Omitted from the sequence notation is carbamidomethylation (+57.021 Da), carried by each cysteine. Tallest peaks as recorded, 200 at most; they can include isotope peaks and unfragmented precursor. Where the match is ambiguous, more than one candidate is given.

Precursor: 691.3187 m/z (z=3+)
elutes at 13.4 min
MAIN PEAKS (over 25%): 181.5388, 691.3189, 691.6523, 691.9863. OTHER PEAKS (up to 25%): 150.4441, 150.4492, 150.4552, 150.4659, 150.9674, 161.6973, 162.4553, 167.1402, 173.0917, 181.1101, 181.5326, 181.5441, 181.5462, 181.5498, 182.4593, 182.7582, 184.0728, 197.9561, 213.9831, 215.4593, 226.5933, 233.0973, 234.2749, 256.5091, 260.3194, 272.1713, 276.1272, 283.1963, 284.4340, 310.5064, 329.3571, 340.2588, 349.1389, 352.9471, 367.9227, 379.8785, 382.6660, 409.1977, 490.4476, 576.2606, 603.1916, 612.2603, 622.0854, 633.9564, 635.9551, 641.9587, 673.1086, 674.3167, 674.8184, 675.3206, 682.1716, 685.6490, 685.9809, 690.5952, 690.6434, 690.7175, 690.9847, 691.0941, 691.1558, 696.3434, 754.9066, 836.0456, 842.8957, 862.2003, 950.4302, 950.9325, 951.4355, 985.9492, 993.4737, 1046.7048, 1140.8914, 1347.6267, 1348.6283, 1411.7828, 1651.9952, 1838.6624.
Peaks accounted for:
m/z 691.6523: precursor 3+ isotope
m/z 691.3189: precursor 3+
m/z 691.9863: precursor 3+ 2nd isotope
m/z 950.4302: b9
m/z 951.4355: b9 isotope
m/z 685.6490: precursor-NH3 3+
m/z 674.3167: y12 2+
m/z 173.0917: b2
m/z 633.9564: y17 3+
m/z 272.1713: y2
m/z 985.9492: y18 2+
m/z 674.8184: y12 2+ isotope
m/z 993.4737: y9
m/z 1348.6283: y12 isotope
m/z 685.9809: precursor-NH3 3+ isotope
m/z 1347.6267: y12
m/z 675.3206: y12 2+ 2nd isotope
m/z 696.3434: y6
Top candidate: TASEQAHPQEPAESAHEPR
Confidence: 75%

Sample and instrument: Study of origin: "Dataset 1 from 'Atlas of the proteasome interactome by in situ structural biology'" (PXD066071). The sample under study is from Homo sapiens. In situ photo-crosslinking (SDA, UV) of HCT116 cells with a tagged proteasome subunit, followed by pull-down and crosslinking mass spectrometry to map proteasome interactions. These runs are size-exclusion fractions of enriched crosslinked peptides from the 26S proteasome, measured with a BoxCar method. Recorded for this sample: treatment: in situ SDA crosslinking with UV; fraction: SEC fraction 8. The peptides result from digestion with trypsin. Note that the instrument was Orbitrap Eclipse.